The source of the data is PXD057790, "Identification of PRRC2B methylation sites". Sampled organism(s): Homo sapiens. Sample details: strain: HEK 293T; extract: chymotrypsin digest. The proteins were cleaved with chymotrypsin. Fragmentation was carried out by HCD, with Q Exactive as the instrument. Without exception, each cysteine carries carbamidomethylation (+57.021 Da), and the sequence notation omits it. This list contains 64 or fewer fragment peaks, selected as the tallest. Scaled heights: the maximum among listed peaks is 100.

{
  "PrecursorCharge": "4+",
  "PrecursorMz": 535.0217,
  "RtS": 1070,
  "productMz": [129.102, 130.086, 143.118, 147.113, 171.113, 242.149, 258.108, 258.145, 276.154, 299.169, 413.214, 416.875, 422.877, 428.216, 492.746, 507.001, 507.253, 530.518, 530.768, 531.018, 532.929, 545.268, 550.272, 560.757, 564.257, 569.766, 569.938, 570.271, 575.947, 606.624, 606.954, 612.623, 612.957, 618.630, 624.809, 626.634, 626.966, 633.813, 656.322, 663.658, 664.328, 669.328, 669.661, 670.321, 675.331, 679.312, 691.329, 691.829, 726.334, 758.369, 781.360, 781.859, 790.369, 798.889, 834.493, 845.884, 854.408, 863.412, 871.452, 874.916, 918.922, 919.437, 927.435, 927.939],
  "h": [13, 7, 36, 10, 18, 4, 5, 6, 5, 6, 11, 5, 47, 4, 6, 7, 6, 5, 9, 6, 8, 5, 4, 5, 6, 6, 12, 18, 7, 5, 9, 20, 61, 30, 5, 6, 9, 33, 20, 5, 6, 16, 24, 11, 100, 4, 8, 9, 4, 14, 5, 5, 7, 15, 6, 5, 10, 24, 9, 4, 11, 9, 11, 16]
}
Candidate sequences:
1. LGIQESKDSRSKEEHHEK, 99%
PTMs: none
Formula: C88H145N29O33
Monoisotopic mass: 2136.0560 Da
Error: +0.8 ppm
Intensity explained: 63%
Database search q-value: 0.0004
Protein match: Small ribosomal subunit protein bS1m (MRPS28, Q9Y2Q9)
Location: 170-187
Species: Homo sapiens
Neutral mass: 2136.058 Da
Marked peaks: y1 = 147.113, y2 = 276.154, y3 = 413.214, y4 = 550.272, y5 = 679.312, y10++ = 633.813, y10+++ = 422.877, y11++ = 691.329, y13++ = 798.889, y13+++ = 532.929, y14++ = 863.412, y14+++ = 575.947, y15++ = 927.435, y15+++ = 618.630, y16+++ = 656.322, y17+++ = 675.331, b2 = 171.113, b8 = 871.452, b17+++ = 664.328, y1-H2O = 129.102, y1-NH3 = 130.086, y2-H2O = 258.145, y10-H2O++ = 624.809, y13-NH3++ = 790.369, y15-NH3++ = 918.922, a2 = 143.118, parent-H2O++++ = 530.518, parent-NH3++++ = 530.768, int(IQ) = 242.149, int(QE) = 258.108, int(GIQ) = 299.169, int(GIQE) = 428.216, parent-NH3++++ 13C = 531.018, y11++ 13C = 691.829, y15++ 13C = 927.939